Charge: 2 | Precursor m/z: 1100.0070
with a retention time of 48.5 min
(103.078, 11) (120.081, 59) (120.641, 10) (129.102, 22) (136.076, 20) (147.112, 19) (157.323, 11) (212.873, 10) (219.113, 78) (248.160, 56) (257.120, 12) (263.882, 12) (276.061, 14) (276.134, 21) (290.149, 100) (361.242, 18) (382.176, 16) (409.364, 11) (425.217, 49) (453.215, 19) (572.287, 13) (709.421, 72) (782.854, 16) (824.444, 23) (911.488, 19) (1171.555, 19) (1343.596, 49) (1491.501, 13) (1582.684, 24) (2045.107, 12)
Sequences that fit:
- FAAYFQQGDMESN(deam)GKYITK (99%)
Formula: C99H143N23O32S | Theoretical neutral mass: 2197.9990 Da | Mass error: +0.2 ppm | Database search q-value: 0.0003 | Protein's organism: Homo sapiens | Precursor neutral mass: 2197.999 Da
Peaks accounted for: 120.081 is imm(F); 129.102 is y1-18; 136.076 is imm(Y); 147.112 is y1; 219.113 is b2; 248.160 is y2; 276.134 is int(FQ); 290.149 is b3; 361.242 is y3; 382.176 is int(AYF); 425.217 is a4; 453.215 is b4; 709.421 is y6; 824.444 is y7; 911.488 is y8; 1171.555 is y10; 1343.596 is y12; 1582.684 is y14-17

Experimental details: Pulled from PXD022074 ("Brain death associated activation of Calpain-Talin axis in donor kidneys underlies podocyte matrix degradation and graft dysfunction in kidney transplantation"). Sampled organism(s): Homo sapiens. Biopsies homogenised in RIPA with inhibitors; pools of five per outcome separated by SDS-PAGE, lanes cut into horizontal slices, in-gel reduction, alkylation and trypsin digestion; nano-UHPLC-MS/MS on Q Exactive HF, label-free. The sample was digested using trypsin. The spectra were recorded on Q Exactive HF.